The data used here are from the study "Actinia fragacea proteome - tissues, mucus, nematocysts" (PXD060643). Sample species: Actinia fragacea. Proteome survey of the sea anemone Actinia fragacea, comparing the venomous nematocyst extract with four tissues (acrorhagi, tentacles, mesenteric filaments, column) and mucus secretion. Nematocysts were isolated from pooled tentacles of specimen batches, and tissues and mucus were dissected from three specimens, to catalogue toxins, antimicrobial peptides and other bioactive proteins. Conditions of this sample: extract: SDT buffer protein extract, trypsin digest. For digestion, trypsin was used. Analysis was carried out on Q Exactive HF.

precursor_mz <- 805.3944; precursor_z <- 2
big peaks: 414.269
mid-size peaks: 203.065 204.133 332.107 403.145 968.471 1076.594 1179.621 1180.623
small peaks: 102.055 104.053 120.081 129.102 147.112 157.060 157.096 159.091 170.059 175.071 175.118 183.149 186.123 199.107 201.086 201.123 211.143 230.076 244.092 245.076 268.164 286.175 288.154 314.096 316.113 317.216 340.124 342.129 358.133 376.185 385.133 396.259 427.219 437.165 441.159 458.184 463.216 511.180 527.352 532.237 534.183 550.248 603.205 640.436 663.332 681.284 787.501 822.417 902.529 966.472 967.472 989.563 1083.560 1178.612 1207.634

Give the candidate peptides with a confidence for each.
SDEAMSSDFLIPLGK
Certainty: 99%

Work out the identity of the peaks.
147.112  y1 +K
204.133  y2 +G
317.216  y3 +L
414.269  y4 +P
527.352  y5 +I
640.436  y6 +L
787.501  y7 +F
902.529  y8 +D
989.563  y9 +S
1076.594  y10 +S
1207.634  y11 +M
203.065  b2 +SD
332.107  b3 +E
403.145  b4 +A
534.183  b5 +M
129.102  y1-H2O
186.123  y2-H2O
396.259  y4-H2O
314.096  b3-H2O
385.133  b4-H2O
603.205  b6-H2O
175.071  a2
183.149  internal-IP-CO
201.086  internal-EA
211.143  internal-IP
245.076  internal-DE
268.164  internal-PLG
316.113  internal-DEA
376.185  internal-DFL
437.165  internal-SSDF
463.216  internal-SDFL
102.055  Imm-E
104.053  Imm-M
120.081  Imm-F

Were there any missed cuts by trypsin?
No missed cleavages.

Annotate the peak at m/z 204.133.
m/z 204.133 corresponds to y2, i.e. the last 2 residues (GK), charge 1+.

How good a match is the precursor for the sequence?
Against the calculated m/z of 805.3925, the error is +2.3 ppm.

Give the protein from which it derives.
Pyruvate dehydrogenase E1 component subunit beta (LOC116303270, A0A6P8IP33, Actinia tenebrosa), residues 218 to 232.